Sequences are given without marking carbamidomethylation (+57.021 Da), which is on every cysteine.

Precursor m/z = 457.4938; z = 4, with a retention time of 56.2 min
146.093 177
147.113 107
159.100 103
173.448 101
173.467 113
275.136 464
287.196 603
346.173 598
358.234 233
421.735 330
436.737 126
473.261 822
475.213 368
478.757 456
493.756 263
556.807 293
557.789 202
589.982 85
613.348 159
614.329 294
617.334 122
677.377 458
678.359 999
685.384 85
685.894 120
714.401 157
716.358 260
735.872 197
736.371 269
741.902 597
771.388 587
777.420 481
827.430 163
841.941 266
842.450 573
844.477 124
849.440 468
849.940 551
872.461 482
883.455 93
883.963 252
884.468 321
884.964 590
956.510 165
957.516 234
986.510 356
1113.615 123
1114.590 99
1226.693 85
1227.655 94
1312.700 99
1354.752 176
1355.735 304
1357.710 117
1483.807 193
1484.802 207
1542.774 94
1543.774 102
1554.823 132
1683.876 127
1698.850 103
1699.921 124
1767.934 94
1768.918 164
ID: QEAEQLRNQIQDARK
Confidence in the match: 99%
PTMs: none
Monoisotopic mass: 1825.9395 Da
Protein match: Guanine nucleotide-binding protein subunit beta-4 (Gnb4, P29387)
Protein positions: 9-23
Fragment annotation:
146.093 177 c1
147.113 107 y1
159.100 103 unknown
173.448 101 unknown
173.467 113 unknown
275.136 464 c2
287.196 603 z2
346.173 598 c3
358.234 233 z3
421.735 330 z7 2+
436.737 126 c7 2+
473.261 822 z4
475.213 368 c4
478.757 456 z8 2+
493.756 263 c8 2+
556.807 293 z9 2+
557.789 202 c9 2+
589.982 85 unknown
613.348 159 z10 2+
614.329 294 c10 2+
617.334 122 unknown
677.377 458 z11 2+
678.359 999 c11 2+
685.384 85 unknown
685.894 120 unknown
714.401 157 z6
716.358 260 c6
735.872 197 c12 2+
736.371 269 c12 2+ isotope
741.902 597 z12 2+
771.388 587 c13 2+
777.420 481 z13 2+
827.430 163 unknown
841.941 266 z14 2+
842.450 573 unknown
844.477 124 unknown
849.440 468 c14 2+
849.940 551 c14 2+ isotope
872.461 482 c7
883.455 93 unknown
883.963 252 unknown
884.468 321 unknown
884.964 590 unknown
956.510 165 z8
957.516 234 z8+H
986.510 356 c8
1113.615 123 z9+H
1114.590 99 unknown
1226.693 85 z10+H
1227.655 94 c10
1312.700 99 unknown
1354.752 176 z11+H
1355.735 304 unknown
1357.710 117 unknown
1483.807 193 z12+H
1484.802 207 z12+H isotope
1542.774 94 unknown
1543.774 102 unknown
1554.823 132 unknown
1683.876 127 z14+H
1698.850 103 unknown
1699.921 124 unknown
1767.934 94 unknown
1768.918 164 unknown

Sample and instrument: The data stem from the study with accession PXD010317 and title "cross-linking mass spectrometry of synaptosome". The sample originates from Mus musculus. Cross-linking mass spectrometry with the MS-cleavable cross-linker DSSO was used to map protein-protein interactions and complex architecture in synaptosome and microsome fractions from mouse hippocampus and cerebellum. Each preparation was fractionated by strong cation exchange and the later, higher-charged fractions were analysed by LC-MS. Conditions of this sample: run type: fraction series; strain: C57BL/6; material: cerebellum; extract: synaptosome fraction; treatment: DSSO cross-linking; fraction: SCX fraction 19. The proteins were cleaved with trypsin. Acquired on LTQ Orbitrap Elite with ETD.